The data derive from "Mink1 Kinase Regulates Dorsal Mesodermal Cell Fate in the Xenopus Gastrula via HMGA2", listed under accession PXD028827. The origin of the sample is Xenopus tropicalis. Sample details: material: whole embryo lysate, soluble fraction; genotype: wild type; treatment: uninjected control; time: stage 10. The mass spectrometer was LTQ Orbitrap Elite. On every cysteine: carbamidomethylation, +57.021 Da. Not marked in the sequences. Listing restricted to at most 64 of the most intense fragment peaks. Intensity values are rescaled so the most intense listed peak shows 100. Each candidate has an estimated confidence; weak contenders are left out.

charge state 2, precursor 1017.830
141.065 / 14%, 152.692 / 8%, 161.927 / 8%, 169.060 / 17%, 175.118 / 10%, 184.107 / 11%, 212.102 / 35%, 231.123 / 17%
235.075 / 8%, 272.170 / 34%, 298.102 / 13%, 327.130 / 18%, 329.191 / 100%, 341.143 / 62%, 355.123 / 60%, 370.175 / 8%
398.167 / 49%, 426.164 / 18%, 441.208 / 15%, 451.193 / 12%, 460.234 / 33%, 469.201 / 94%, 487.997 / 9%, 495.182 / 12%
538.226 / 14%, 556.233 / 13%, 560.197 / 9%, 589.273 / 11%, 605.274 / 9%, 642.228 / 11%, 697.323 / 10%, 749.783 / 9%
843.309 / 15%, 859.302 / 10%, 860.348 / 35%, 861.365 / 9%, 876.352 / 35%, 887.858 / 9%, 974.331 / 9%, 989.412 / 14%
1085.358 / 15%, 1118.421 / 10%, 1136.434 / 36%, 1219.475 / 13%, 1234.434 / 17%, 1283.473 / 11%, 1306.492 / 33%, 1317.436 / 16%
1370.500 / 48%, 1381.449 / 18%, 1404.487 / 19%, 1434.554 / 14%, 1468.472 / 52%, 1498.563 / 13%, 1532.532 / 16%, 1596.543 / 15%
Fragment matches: y1 at 175.118, y2 at 272.170, y3 at 329.191, y4 at 460.234, y5 at 589.273, y7 at 843.309, y10 at 1234.434, y11 at 1381.449, y12 at 1468.472, y14 at 1596.543, y8-H3PO4 at 860.348, y9-H3PO4 at 989.412, y10-H3PO4 at 1136.434, y11-H3PO4 at 1283.473, y11-CH4SO at 1317.436, y11-H3PO4(2+) at 642.228, y12-H3PO4 at 1370.500, y12-CH4SO at 1404.487, y14-H3PO4 at 1498.563, y14-CH4SO at 1532.532, y14-H3PO4(2+) at 749.783, b2-H3PO4 at 141.065, b3-H3PO4 at 212.102, b4-H3PO4 at 341.143, b5-H3PO4 at 398.167, b6-H3PO4 at 469.201, b7-H3PO4 at 556.233, internal SM(ox) at 235.075, y8-H3PO4 isotope at 861.365
First choice: AS(ph)AEGASM(ox)M(ox)EDS(ph)SEMGPR
Probability: 50%
Competing matches: AS(ph)AEGASM(ox)M(ox)EDSS(ph)EMGPR 40%; AS(ph)AEGASM(ox)MEDS(ph)SEM(ox)GPR 5%
Too few site-determining ions to place the modification firmly.
Observed mass: 2033.645 Da